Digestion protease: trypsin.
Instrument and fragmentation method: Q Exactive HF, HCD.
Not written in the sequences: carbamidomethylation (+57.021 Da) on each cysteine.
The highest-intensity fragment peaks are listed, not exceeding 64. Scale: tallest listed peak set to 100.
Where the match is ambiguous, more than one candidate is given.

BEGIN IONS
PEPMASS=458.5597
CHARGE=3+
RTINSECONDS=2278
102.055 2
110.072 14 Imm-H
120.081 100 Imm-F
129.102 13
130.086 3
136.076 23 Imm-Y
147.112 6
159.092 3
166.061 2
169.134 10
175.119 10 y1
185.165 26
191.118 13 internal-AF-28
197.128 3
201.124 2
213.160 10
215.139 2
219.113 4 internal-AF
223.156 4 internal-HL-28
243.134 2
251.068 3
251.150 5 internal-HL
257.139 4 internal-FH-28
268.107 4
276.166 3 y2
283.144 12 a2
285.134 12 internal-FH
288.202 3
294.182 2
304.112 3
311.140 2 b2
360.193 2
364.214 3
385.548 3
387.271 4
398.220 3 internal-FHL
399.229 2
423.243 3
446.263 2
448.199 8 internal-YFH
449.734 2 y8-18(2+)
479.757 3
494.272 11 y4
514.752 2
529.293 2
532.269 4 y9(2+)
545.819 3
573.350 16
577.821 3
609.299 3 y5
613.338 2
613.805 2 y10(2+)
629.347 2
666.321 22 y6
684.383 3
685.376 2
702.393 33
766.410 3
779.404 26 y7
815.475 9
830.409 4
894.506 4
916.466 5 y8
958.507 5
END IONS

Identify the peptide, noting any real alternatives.
FYFHLGDAFTR (prob. 0.99)
Likely co-fragmented peptide: VLEWVLR [z=2] - b2 213.160, y2 288.202, y3 387.271, y4 573.350, y5 702.393, y6 815.475